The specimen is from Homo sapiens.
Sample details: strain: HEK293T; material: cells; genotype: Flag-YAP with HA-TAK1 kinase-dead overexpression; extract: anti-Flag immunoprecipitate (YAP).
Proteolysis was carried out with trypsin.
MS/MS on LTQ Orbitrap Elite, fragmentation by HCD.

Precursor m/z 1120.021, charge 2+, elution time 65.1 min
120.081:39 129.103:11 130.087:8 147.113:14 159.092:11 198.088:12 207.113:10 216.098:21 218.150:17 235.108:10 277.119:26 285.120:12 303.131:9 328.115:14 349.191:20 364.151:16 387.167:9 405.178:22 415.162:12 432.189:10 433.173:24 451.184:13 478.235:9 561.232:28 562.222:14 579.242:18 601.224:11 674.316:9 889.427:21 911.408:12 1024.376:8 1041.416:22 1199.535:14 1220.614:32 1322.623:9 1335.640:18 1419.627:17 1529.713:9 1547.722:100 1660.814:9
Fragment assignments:
147.113 y1
218.150 y2
349.191 y3
478.235 y4
889.427 y8
1547.722 y14
1660.814 y15
216.098 b2
303.131 b3
579.242 b5
1041.416 b9
129.103 y1-18
130.087 y1-17
1529.713 y14-18
198.088 b2-18
285.120 b3-18
432.189 b4-18
433.173 b4-17
561.232 b5-18
562.222 b5-17
674.316 b6-18
207.113 int SF-28
235.108 int SF
277.119 int FE
364.151 int SFE
451.184 int SSFE
120.081 Imm-F
159.092 Imm-W
Putative peptide: QSSFEIPDDVPLPAGWEMAK and a sodium ion in place of a proton (+21.982 Da), position not fixed by the fragments - 90%
Source protein: Transcriptional coactivator YAP1 (YAP1, P46937); Neutral mass: 2238.027 Da